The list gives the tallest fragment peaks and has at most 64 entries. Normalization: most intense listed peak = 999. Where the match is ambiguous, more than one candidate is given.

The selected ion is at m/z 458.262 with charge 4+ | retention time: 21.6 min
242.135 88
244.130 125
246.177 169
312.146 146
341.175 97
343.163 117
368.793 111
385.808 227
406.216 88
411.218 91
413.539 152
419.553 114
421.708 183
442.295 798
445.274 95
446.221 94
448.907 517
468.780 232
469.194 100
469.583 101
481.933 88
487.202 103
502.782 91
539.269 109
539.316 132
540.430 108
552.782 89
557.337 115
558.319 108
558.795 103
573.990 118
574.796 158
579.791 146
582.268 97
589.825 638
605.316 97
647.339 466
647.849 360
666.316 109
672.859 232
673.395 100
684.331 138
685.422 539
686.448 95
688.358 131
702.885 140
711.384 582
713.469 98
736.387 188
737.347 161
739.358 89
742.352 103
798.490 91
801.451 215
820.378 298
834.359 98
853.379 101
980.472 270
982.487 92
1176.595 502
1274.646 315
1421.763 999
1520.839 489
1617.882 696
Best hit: IVPVKDAGDHIKDPVVK
How sure: 99%
Modified residues: none | Explained intensity: 44% | Bond coverage: 10 of 16 | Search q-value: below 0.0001 | Neutral mass: 1829.019 Da
Fragment ions: {"int(KD)": 244.13, "y2": 246.18, "int(DPVV)": 411.22, "y4": 442.30, "y5-H2O": 539.32, "y5": 557.34, "y11 2+": 589.83, "y12 2+": 647.34, "y6": 685.42, "y13-NH3 2+": 702.89, "y13 2+": 711.38, "y7": 798.49, "y13": 1421.76, "y14": 1520.84, "y15": 1617.88}

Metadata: The peptides result from digestion with trypsin.